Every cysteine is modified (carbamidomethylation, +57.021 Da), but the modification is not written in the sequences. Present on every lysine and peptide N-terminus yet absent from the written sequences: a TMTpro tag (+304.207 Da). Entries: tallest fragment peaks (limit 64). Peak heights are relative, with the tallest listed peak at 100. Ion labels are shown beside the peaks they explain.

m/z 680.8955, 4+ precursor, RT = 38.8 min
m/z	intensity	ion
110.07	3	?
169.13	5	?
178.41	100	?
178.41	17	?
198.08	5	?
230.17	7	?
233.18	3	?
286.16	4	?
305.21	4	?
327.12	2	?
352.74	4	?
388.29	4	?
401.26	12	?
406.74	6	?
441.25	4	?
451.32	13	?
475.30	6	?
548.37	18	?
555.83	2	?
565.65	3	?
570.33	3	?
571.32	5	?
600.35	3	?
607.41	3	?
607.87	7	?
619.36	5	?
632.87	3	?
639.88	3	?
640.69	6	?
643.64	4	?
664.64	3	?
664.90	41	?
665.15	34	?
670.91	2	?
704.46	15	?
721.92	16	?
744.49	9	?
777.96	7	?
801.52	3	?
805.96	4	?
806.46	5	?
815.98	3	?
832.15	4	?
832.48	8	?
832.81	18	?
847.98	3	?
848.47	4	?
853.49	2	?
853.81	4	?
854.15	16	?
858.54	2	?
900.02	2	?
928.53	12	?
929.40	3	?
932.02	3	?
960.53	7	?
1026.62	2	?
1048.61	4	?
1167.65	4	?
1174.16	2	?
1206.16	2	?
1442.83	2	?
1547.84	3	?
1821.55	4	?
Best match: no confident match

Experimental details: This one is from Homo sapiens. Digested with trypsin. Fragmentation was carried out by HCD, with Orbitrap Fusion Lumos as the instrument.